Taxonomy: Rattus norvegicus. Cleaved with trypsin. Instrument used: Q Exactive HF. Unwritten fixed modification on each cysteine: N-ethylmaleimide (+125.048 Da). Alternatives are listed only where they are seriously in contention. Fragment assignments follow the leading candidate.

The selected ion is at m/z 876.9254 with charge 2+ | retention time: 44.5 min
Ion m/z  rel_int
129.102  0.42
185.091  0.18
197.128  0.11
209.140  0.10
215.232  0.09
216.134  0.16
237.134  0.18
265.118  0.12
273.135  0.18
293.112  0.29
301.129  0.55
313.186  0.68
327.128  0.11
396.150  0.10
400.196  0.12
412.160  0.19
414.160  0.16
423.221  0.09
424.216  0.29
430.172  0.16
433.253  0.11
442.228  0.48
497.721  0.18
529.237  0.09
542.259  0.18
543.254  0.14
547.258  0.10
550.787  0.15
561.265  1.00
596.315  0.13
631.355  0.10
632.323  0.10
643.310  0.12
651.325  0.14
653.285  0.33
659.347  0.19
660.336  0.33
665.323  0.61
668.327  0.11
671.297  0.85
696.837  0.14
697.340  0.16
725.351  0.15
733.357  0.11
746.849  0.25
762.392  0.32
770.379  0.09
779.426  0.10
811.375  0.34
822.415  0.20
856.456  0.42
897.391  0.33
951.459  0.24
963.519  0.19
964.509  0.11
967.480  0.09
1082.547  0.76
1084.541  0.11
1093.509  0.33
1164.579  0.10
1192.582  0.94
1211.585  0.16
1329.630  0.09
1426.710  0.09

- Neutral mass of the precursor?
  1751.836 Da, which is the difference m/z − 1.00728 multiplied by 2.

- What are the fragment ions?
  y4 561.265, y5 660.336, y7 856.456, y9 1082.547, y10 1211.585, y12 1426.710, y13²⁺ 762.392, b4 327.128, b5 414.160, b6 542.259, b7 671.297, b9 897.391, b10²⁺ 497.721, b11 1093.509, b11²⁺ 547.258, b12 1192.582, b13 1329.630, b13²⁺ 665.323, b14²⁺ 746.849, b15²⁺ 811.375, y4-H2O 543.254, y8-H2O 967.480, b5-H2O 396.150, b7-H2O 653.285, a12 1164.579, internal PS 185.091, internal PV 197.128, internal VH-CO 209.140, internal SK 216.134, internal VH 237.134, internal YE-CO 265.118, internal HY-CO 273.135, internal YE 293.112, internal HY 301.129, internal PSK 313.186, internal VHY 400.196, internal HYE-H2O 412.160, internal PEPV 423.221, internal HYE 430.172, internal PVVH 433.253, internal PSKE 442.228, internal VHYE 529.237, internal PVVHY 596.315, internal PEPVVH 659.347, internal PSKEPE 668.327

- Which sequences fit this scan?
  1) GGDPSKEPEPVVHYEI 99%